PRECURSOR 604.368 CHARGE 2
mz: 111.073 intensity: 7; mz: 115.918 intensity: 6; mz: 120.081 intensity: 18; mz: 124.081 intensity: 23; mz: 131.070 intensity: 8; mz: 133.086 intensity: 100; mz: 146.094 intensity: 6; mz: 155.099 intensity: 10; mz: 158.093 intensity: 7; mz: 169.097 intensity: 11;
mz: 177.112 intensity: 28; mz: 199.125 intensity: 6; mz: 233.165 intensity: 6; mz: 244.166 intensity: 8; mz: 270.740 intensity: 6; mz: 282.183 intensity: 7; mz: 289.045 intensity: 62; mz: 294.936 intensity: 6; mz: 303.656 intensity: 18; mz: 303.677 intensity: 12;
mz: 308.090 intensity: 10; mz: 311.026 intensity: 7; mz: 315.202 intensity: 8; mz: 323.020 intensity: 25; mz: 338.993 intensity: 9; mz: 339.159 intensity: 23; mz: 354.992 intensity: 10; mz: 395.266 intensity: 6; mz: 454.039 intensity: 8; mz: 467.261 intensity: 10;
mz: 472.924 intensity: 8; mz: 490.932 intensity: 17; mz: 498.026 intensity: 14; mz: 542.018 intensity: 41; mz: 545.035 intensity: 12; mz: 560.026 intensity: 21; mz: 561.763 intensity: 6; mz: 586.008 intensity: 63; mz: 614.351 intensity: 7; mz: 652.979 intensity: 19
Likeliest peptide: APLLLHYRPK (prob. 0.90)
Modified residues: none; Formula: C58H94N16O12; Calculated monoisotopic mass: 1206.7237 Da; Backbone bonds with an ion: 4 of 9; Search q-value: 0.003; Protein: Polycomb group RING finger protein 3 (PcgF3, Q8BTQ0); Location: 228-237; Order not fixed by the main ion series: A1-P2, L5-R8, P9-K10
Assigned peaks:
| m/z | ion |
|---|---|
| 169.097 | b2 |
| 244.166 | y2 |
| 282.183 | b3 |
| 395.266 | b4 |

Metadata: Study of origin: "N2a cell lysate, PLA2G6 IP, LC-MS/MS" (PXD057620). The specimen is from Mus musculus. The sample was digested using trypsin. Instrument: Q Exactive (fragmentation by HCD).